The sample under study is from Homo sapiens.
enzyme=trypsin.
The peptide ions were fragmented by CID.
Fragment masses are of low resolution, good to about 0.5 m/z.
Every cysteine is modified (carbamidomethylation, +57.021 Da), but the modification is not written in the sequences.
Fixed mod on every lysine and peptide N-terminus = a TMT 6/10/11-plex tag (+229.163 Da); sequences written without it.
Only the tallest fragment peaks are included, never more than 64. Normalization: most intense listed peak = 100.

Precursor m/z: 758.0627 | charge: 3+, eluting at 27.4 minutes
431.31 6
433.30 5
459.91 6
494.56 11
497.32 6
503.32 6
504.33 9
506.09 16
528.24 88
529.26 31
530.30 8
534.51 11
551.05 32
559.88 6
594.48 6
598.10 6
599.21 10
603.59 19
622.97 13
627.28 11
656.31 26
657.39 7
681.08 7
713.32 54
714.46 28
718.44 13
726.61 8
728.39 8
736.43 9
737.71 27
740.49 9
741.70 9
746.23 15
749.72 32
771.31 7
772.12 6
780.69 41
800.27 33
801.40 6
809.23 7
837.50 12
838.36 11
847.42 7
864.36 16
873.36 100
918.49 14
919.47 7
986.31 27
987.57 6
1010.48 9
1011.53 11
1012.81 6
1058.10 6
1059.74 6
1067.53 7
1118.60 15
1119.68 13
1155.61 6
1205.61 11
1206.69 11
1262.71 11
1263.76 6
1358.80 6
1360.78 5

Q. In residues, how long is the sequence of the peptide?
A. 23 residues long.

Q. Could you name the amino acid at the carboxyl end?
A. Residue: arginine (R).

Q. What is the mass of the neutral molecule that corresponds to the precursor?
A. It comes to 2271.166 Da, via (m/z − 1.00728) × 3.

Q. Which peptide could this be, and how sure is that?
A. SSIDSQASLSGPLSGGAPGAGAR
How sure: 99%

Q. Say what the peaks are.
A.
431.31	y5
528.24	y6
599.21	y7
656.31	y8
713.32	y9
800.27	y10
1010.48	y12
506.09	y12++
1067.53	y13
534.51	y13++
847.42	b6
918.49	b7
1118.60	b9
1205.61	b10
1262.71	b11
780.69	b14++
837.50	b16++
873.36	b17++
622.97	b11-H2O++
529.26	y6 13C
657.39	y8 13C
714.46	y9 13C
801.40	y10 13C
919.47	b7 13C
1119.68	b9 13C
1263.76	b11 13C

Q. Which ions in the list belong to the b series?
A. b6, b7, b9, b10, b11, b14, b16 and b17.

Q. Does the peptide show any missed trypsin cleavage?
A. None present.

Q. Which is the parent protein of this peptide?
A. Coiled-coil domain-containing protein 85C (CCDC85C, A6NKD9), residues 178 to 200.